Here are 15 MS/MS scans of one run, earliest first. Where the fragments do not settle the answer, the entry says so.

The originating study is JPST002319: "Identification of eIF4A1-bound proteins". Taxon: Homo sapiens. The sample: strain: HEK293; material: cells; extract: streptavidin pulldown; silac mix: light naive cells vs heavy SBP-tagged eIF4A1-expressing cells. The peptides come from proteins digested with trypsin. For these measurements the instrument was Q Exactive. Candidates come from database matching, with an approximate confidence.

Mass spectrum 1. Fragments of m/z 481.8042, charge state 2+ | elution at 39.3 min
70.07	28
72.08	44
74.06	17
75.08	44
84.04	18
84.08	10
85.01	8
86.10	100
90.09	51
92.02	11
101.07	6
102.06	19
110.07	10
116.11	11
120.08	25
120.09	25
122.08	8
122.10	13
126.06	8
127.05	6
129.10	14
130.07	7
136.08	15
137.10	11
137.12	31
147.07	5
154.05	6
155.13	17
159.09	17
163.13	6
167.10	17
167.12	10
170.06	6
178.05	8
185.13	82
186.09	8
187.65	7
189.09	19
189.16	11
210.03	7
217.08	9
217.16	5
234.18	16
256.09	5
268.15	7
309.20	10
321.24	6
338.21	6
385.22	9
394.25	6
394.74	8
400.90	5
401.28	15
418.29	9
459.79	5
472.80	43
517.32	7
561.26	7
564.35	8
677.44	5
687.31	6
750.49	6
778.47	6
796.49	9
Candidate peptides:
1. R[Label:13C(6)15N(4)]LNVALTR[Label:13C(6)15N(4)] (prob. 50%)
Neutral mass: 961.594 Da
Explained peaks: 86.10 imm L/I; 185.13 y1; 72.08 imm V; 472.80 parent-H2O^2; 74.06 imm T; 167.12 y1-H2O; 796.49 y7; 564.35 b5; 394.25 b3; 750.49 a7; 778.47 b7; 677.44 b6

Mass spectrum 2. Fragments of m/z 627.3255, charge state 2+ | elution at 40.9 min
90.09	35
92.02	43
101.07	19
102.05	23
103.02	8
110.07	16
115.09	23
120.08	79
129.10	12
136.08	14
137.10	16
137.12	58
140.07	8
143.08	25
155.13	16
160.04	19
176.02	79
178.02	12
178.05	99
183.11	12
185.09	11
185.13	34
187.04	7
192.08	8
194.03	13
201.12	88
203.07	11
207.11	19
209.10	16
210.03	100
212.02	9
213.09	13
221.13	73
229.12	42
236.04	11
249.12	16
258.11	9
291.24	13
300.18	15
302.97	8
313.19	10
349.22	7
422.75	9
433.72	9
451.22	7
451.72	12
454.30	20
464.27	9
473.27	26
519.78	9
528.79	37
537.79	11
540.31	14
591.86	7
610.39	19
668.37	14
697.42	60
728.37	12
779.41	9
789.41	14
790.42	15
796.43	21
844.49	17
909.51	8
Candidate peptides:
1. AADSLQQNLQR[Label:13C(6)15N(4)] (prob. 90%)
Modified residues: a heavy SILAC label on R11
Share of listed intensity explained: 12%
Neutral mass: 1252.636 Da
Explained peaks: 185.13 y1; 143.08 b2; 115.09 a2; 796.43 y6; 101.07 imm Q; 668.37 y5; 540.31 y4; 313.19 y2; 779.41 y6-NH3; 258.11 b3; 909.51 y7

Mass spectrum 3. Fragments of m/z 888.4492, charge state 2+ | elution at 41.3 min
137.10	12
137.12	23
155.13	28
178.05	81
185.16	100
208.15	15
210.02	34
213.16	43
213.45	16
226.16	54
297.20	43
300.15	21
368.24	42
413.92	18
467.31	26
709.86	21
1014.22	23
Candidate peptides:
1. LVEGLNGHNC[Carbamidomethyl]SQVAAAK[Label:13C(6)15N(2)] (prob. 90%)
Modified residues: carbamidomethylation on C10 and a heavy SILAC label on K17
Share of listed intensity explained: 66%
Neutral mass: 1774.884 Da
Explained peaks: 185.16 a2; 226.16 y2; 213.16 b2; 297.20 y3; 368.24 y4; 155.13 y1; 467.31 y5; 137.12 y1-H2O; 300.15 internal EGL; 208.15 y2-H2O

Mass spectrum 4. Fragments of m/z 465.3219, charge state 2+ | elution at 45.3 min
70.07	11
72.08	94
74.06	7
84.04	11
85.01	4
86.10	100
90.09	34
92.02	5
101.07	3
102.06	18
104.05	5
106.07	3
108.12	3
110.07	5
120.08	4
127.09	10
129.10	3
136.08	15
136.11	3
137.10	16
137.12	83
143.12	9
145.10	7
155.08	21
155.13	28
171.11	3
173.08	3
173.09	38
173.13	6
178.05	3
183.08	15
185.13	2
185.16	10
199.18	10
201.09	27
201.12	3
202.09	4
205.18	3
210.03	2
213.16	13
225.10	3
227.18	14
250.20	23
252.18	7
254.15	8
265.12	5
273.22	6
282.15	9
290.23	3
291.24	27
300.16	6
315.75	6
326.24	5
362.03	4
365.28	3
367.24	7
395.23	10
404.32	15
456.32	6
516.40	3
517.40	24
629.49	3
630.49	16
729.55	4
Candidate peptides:
1. EAVLLLK[Label:13C(6)15N(2)]K[Label:13C(6)15N(2)] (prob. 99%)
Modified residues: a heavy SILAC label on K7 and a heavy SILAC label on K8
Share of listed intensity explained: 74%
Neutral mass: 928.629 Da
Explained peaks: 86.10 imm L/I; 72.08 imm V; 137.12 y1-H2O; 173.09 a2; 155.13 y1; 201.09 b2; 291.24 y2; 517.40 y4; 250.20 internal LK[Label:13C(6)15N(2)]; 102.06 a1; 630.49 y5; 404.32 y3; 183.08 b2-H2O; 227.18 internal LL; 213.16 internal VL; 84.04 imm E-H2O; 185.16 internal VL-CO; 199.18 internal LL-CO; 395.23 b4-H2O; 143.12 internal AV-CO; 282.15 b3-H2O; 300.16 b3; 456.32 parent-H2O^2; 273.22 y2-H2O; 315.75 y5^2; 326.24 internal VLL; 729.55 y6; 171.11 internal AV; 365.28 y6^2

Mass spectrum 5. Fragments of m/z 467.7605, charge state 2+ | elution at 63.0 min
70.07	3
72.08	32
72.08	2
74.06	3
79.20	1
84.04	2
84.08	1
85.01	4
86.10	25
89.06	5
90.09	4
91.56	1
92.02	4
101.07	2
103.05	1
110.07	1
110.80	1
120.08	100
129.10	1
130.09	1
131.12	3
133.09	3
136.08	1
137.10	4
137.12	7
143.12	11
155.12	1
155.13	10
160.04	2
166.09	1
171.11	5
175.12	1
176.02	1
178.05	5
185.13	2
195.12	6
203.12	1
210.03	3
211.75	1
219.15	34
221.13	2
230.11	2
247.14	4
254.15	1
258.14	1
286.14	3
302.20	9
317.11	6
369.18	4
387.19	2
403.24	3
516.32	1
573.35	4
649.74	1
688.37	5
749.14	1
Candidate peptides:
1. FVDGLTFK[Label:13C(6)15N(2)] (prob. 85%)
Modified residues: a heavy SILAC label on K8
Share of listed intensity explained: 73%
Neutral mass: 933.506 Da
Explained peaks: 120.08 imm F; 219.15 a2; 72.08 imm V; 86.10 imm L/I; 143.12 internal GL-CO; 155.13 y1; 302.20 y2; 137.12 y1-H2O; 688.37 y6; 171.11 internal GL; 573.35 y5; 247.14 b2; 403.24 y3; 286.14 internal DGL; 74.06 imm T; 387.19 internal DGLT

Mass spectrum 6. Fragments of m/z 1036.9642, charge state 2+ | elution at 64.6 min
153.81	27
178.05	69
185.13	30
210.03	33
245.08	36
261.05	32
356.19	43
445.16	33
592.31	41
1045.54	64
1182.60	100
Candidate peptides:
1. EADEMDSIHDVTFQVGNR[Label:13C(6)15N(4)] (prob. 90%)
Modified residues: a heavy SILAC label on R18
Share of listed intensity explained: 60%
Neutral mass: 2071.914 Da
Explained peaks: 1182.60 y10; 1045.54 y9; 356.19 y3; 245.08 internal DE; 445.16 b4; 185.13 y1

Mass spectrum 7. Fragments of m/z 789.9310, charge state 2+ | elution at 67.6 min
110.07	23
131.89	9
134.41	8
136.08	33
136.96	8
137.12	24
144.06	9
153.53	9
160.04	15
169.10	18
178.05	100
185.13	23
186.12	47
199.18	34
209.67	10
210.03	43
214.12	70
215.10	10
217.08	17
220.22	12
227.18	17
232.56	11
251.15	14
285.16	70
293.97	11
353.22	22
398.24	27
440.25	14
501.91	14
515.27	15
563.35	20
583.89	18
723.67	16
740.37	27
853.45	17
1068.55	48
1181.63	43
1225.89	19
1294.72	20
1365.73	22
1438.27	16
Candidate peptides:
1. NVALLSQLYHSPAR[Label:13C(6)15N(4)] (prob. 90%)
Modified residues: a heavy SILAC label on R14
Share of listed intensity explained: 55%
Neutral mass: 1577.847 Da
Explained peaks: 285.16 b3; 214.12 b2; 1068.55 y9; 186.12 a2; 1181.63 y10; 199.18 internal LL-CO; 136.08 imm Y; 740.37 y6; 398.24 b4; 110.07 imm H; 185.13 y1; 353.22 y3; 1294.72 y11; 169.10 internal PA; 853.45 y7; 227.18 internal LL; 440.25 y4

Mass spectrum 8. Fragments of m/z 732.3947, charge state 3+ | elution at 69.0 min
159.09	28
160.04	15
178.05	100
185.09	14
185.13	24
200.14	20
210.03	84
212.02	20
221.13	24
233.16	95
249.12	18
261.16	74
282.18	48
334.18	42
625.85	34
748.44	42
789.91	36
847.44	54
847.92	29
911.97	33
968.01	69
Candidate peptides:
1. FLLQDTVELR[Label:13C(6)15N(4)]EHHWVPR[Label:13C(6)15N(4)] (prob. 80%)
Neutral mass: 2194.162 Da
Explained peaks: 233.16 a2; 261.16 b2; 968.01 y15^2; 847.44 y13^2; 282.18 y2; 789.91 y12^2; 159.09 imm W; 185.13 y1

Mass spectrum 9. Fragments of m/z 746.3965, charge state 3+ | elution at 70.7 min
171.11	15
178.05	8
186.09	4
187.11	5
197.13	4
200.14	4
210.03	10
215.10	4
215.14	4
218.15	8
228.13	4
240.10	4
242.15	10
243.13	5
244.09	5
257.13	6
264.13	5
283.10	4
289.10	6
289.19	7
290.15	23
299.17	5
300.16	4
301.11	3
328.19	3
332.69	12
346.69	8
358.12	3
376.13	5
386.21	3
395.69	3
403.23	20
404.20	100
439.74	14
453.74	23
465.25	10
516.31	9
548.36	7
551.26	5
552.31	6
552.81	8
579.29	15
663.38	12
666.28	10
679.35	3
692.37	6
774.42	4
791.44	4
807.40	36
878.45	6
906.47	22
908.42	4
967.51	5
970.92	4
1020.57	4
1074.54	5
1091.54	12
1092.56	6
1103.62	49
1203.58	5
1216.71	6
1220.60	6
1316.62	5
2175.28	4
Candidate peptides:
1. VAASC[Carbamidomethyl]GAIQYIPTELDQVR[Label:13C(6)15N(4)]K[Label:13C(6)15N(2)] (prob. 80%)
Neutral mass: 2236.168 Da
Explained peaks: 1103.62 y9; 171.11 b2; 663.38 y5; 242.15 b3; 552.81 y9^2 iso1; 548.36 y4; 552.31 y9^2; 1216.71 y10

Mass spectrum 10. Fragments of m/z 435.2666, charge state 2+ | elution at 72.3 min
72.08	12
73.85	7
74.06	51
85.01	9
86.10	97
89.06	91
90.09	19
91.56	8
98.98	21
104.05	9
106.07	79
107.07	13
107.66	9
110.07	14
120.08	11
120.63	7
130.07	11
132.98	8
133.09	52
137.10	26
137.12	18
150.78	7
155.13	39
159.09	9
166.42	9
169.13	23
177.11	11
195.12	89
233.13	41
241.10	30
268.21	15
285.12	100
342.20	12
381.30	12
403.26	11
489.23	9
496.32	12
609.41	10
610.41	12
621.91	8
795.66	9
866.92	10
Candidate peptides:
1. M[Oxidation]ILDLLK[Label:13C(6)15N(2)] (prob. 90%)
Modified residues: oxidation on M1 and a heavy SILAC label on K7
Share of listed intensity explained: 26%
Neutral mass: 868.519 Da
Explained peaks: 86.10 imm L/I; 233.13 a2; 155.13 y1; 137.12 y1-H2O; 268.21 y2; 496.32 y4; 381.30 y3; 342.20 internal ILD; 609.41 y5; 104.05 imm M; 489.23 b4

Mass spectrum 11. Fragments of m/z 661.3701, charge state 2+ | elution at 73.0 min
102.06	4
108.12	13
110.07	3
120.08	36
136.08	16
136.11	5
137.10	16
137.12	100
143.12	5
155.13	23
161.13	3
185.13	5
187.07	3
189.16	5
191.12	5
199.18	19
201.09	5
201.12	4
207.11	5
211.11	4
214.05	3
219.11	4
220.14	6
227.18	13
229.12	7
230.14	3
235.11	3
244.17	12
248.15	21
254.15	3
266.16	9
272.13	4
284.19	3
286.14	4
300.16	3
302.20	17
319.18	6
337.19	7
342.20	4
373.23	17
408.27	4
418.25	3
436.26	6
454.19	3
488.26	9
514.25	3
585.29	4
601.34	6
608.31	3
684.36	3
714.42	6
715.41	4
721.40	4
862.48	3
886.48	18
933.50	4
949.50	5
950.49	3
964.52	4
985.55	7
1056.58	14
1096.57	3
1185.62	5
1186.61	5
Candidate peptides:
1. K[Label:13C(6)15N(2)]EAVGDLLDAFK[Label:13C(6)15N(2)] (prob. 99%)
Modified residues: a heavy SILAC label on K1 and a heavy SILAC label on K12
Share of listed intensity explained: 62%
Neutral mass: 1320.726 Da
Explained peaks: 137.12 y1-H2O; 120.08 imm F; 155.13 y1; 248.15 b2-H2O; 886.48 y8; 373.23 y3; 302.20 y2; 1056.58 y10; 488.26 y4; 266.16 b2; 337.19 b3; 985.55 y9; 601.34 y5; 436.26 b4; 714.42 y6; 1186.61 y11 iso1; 1185.62 y11; 949.50 b9; 102.06 imm E; 408.27 a4; 286.14 internal GDL; 721.40 b7; 272.13 internal VGD; 342.20 internal DLL; 284.19 y2-H2O; 608.31 b6; 418.25 b4-H2O; 300.16 internal EAV

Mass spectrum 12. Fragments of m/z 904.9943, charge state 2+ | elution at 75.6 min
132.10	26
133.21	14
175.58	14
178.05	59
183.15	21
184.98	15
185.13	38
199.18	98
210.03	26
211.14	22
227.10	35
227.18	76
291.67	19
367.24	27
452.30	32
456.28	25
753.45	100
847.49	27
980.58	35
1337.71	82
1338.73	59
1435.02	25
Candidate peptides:
1. IIASSPEMNLPTVSALR[Label:13C(6)15N(4)] (prob. 90%)
Modified residues: a heavy SILAC label on R17
Share of listed intensity explained: 64%
Neutral mass: 1807.974 Da
Explained peaks: 753.45 y7; 199.18 a2; 1337.71 y12; 227.18 b2; 185.13 y1; 227.10 internal PE; 980.58 y9; 367.24 b4-H2O; 456.28 y4; 211.14 internal LP; 183.15 internal LP-CO

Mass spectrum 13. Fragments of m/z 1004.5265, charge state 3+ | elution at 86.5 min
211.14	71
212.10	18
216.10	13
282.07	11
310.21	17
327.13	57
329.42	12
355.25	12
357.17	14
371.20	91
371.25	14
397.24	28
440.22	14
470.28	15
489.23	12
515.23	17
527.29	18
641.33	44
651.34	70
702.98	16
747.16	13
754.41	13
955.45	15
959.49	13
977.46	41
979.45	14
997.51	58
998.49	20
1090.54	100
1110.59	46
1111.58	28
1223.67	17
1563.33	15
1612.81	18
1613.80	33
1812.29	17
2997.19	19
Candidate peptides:
1. K[Label:13C(6)15N(2)]PC[Carbamidomethyl]SVAPNDIPLVSSTNLINEINGVSEK[Label:13C(6)15N(2)] (prob. 90%)
Modified residues: a heavy SILAC label on K1, carbamidomethylation on C3 and a heavy SILAC label on K28
Share of listed intensity explained: 76%
Neutral mass: 3010.558 Da
Explained peaks: 1090.54 b10; 371.20 y3; 211.14 internal IP; 651.34 b6; 997.51 y9; 327.13 internal PND; 1110.59 y10; 641.33 y6; 977.46 b9; 397.24 internal PLVS; 1612.81 y15; 212.10 internal PN; 527.29 y5; 515.23 internal PC[Carbamidomethyl]SVA; 310.21 internal PLV; 1223.67 y11; 470.28 y4; 440.22 internal PNDI; 357.17 internal INE; 754.41 y7; 216.10 internal TN; 489.23 b9^2

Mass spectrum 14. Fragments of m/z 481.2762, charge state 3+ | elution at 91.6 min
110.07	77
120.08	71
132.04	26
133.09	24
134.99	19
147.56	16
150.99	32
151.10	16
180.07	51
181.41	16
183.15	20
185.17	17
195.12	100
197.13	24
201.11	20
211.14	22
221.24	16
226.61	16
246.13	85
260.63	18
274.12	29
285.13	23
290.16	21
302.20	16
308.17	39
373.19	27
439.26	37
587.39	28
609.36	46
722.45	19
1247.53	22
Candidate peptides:
1. C[Carbamidomethyl]LVFSLIGLHFK[Label:13C(6)15N(2)] (prob. 99%)
Modified residues: carbamidomethylation on C1 and a heavy SILAC label on K12
Share of listed intensity explained: 47%
Neutral mass: 1440.807 Da
Explained peaks: 246.13 a2; 110.07 imm H; 120.08 imm F; 609.36 y5; 308.17 internal GLH; 439.26 y3; 274.12 b2; 373.19 b3; 285.13 internal HF; 722.45 y6; 302.20 y2

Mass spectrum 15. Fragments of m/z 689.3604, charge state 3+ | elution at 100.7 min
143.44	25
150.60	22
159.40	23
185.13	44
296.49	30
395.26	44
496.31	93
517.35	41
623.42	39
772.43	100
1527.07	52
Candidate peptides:
1. ALMTAVC[Carbamidomethyl]YSAIIFETPLR[Label:13C(6)15N(4)] (prob. 60%)
Neutral mass: 2065.059 Da
Explained peaks: 772.43 y6; 496.31 y4; 395.26 y3; 185.13 b2